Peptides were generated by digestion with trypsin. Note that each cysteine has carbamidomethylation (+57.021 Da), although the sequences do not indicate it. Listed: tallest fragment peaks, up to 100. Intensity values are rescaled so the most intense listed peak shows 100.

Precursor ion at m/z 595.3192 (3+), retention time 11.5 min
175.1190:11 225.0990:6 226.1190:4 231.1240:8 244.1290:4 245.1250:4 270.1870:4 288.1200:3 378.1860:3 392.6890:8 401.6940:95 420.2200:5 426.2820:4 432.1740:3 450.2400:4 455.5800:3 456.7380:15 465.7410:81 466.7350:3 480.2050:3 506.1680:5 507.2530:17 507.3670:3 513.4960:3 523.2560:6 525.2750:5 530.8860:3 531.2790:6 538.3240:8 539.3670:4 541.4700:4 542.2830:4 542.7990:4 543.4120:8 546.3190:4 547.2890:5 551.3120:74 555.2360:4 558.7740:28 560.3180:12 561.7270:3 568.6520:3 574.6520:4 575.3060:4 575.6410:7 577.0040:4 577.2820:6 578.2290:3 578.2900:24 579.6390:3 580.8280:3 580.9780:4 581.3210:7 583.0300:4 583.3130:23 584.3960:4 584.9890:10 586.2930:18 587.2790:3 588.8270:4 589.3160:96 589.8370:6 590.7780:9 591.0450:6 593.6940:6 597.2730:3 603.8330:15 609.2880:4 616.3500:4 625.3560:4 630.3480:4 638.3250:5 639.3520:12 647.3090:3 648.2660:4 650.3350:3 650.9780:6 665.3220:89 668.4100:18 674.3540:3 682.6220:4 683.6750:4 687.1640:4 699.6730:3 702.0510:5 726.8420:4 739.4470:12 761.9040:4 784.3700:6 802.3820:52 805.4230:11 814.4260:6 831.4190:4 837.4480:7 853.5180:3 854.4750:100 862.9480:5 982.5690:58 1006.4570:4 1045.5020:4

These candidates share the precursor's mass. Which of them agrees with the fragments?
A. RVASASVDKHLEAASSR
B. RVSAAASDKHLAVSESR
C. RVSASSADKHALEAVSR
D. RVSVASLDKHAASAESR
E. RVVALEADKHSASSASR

Candidate E.

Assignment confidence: very high
Assigned peaks: 175.1190 is y1 | 225.0990 is internal HS | 244.1290 is internal DK | 245.1250 is y2-17 | 270.1870 is b5^2 | 392.6890 is y8-18^2 | 401.6940 is y8^2 | 420.2200 is y4 | 426.2820 is b4 | 456.7380 is y9-18^2 | 465.7410 is y9^2 | 507.2530 is y5 | 523.2560 is y10^2 | 539.3670 is b5 | 551.3120 is b10-18^2 | 558.7740 is y11^2 | 560.3180 is b10^2 | 578.2900 is y6 | 589.3160 is precursor-18^3 | 603.8330 is b11^2 | 630.3480 is b12-18^2 | 639.3520 is b12^2 | 647.3090 is y7-18 | 665.3220 is y7 | 668.4100 is b6 | 674.3540 is b13-17^2 | 739.4470 is b7 | 761.9040 is b15^2 | 784.3700 is y8-18 | 802.3820 is y8 | 805.4230 is b16^2 | 814.4260 is y16^2 | 837.4480 is b8-17 | 854.4750 is b8 | 982.5690 is b9 | 1045.5020 is y10